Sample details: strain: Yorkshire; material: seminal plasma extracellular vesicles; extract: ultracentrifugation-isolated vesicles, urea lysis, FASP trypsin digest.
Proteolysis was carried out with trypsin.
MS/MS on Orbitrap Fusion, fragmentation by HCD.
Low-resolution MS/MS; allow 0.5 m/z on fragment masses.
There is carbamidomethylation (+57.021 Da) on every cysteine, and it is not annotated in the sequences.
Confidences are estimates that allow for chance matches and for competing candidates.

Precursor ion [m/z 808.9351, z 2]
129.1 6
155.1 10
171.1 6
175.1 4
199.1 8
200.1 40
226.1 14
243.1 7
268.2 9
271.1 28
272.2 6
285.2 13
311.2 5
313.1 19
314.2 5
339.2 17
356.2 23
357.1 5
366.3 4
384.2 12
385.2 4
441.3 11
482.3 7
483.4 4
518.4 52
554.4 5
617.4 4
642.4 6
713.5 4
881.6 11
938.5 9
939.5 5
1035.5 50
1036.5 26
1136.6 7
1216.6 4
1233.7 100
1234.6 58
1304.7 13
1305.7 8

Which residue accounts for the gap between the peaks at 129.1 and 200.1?
Delta = 71.0; match: alanine (A) (residue mass 71.0).

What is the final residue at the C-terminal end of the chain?
R = arginine.

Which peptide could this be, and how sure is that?
GAALAPTPGPAACPLPR
Match confidence: 99%

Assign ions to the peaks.
b2: 129.1
y1: 175.1
b3: 200.1
y2: 272.2
a4: 285.2
b4: 313.1
a5: 356.2
b5-H2O: 366.3
b5: 384.2
y8²⁺: 441.3
y4: 482.3
y10²⁺: 518.4
a7: 554.4
y12²⁺: 617.4
y5: 642.4
y6: 713.5
y8: 881.6
y9: 938.5
y9 13C: 939.5
y10: 1035.5
y10 13C: 1036.5
y11: 1136.6
y12-NH3: 1216.6
y12: 1233.7
y12 13C: 1234.6
y13: 1304.7
y13 13C: 1305.7